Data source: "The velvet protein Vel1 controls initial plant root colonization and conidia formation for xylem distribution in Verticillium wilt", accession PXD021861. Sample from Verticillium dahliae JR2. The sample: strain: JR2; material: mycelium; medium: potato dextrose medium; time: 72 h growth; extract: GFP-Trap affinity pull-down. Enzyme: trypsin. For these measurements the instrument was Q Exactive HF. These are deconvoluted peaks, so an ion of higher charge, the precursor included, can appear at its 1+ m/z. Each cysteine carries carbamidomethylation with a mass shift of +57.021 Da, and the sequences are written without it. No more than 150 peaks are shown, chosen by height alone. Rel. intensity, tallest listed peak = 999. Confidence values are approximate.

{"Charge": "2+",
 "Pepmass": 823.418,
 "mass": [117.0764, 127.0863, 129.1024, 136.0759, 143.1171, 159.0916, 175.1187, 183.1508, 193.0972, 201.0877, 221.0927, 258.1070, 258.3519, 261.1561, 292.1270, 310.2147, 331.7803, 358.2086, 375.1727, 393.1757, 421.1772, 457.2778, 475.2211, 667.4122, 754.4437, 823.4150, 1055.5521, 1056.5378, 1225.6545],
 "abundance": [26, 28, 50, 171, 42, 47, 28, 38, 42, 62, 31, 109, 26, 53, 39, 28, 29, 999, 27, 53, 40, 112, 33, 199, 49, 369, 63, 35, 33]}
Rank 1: AEGYAVDWSPIVPGGK
ID confidence: 99%
Alternative assignments: none found
Mods: none
Share of listed intensity explained: 89%
Backbone bonds with an ion: 9 of 15
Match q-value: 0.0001
Precursor neutral mass: 1644.821 Da
Fragment ions: 358.2086 (y4); 823.4150 (p 2+); 667.4122 (y7); 136.0759 (Imm-Y); 457.2778 (y5); 258.1070 (b3); 1055.5521 (y10); 201.0877 (b2); 261.1561 (y3); 393.1757 (a4); 129.1024 (y1-H2O); 754.4437 (y8); 159.0916 (Imm-W); 193.0972 (internal-GY-CO); 421.1772 (b4); 292.1270 (internal-GYA); 1225.6545 (y12); 221.0927 (internal-GY); 310.2147 (internal-PIV)